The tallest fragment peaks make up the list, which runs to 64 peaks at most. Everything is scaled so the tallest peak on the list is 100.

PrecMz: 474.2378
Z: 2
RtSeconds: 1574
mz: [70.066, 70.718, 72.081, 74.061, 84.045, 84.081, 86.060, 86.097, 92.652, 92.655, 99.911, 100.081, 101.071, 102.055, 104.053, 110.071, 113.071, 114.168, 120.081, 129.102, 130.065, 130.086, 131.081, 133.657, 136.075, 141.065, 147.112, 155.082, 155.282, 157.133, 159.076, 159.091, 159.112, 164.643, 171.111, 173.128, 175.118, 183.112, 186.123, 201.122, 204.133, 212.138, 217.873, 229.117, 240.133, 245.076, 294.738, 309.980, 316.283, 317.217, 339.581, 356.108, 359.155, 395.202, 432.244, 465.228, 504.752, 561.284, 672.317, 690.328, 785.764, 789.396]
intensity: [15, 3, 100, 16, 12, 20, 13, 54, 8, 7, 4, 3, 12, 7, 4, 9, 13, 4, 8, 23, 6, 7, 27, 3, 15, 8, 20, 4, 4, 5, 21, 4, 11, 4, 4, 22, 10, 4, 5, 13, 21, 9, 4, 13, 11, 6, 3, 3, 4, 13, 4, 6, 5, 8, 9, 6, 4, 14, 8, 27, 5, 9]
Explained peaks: 72.081 -> immonium V, 74.061 -> immonium T, 84.045 -> immonium E-H2O, 84.081 -> immonium K-NH3, 86.097 -> immonium L/I, 102.055 -> immonium E, 129.102 -> y1-H2O, 130.086 -> y1-NH3, 131.081 -> a2, 141.065 -> b2-H2O, 147.112 -> y1, 159.076 -> b2, 171.111 -> LG internal, 173.128 -> TV-CO internal, 183.112 -> TV-H2O internal, 186.123 -> y2-H2O, 201.122 -> TV internal, 204.133 -> y2, 229.117 -> VE internal, 240.133 -> b3-H2O, 245.076 -> ED internal, 317.217 -> y3, 395.202 -> y7++, 432.244 -> y4, 465.228 -> precursor-H2O++, 561.284 -> y5, 672.317 -> y6-H2O, 690.328 -> y6, 789.396 -> y7
Candidates:
* GTVEEDLGK (99%)
Molecular formula: C39H66N10O17 | Precursor error: +0.3 ppm | Matched intensity: 70% | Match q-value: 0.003 | Precursor neutral mass: 946.461 Da | Specificity: one end was not made by the enzyme | Order not shown by the fragments: G1-T2

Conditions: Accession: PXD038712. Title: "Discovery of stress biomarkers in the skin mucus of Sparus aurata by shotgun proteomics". The sample was sourced from Sparus aurata. Digestion enzyme: trypsin. Acquisition was done on Q Exactive.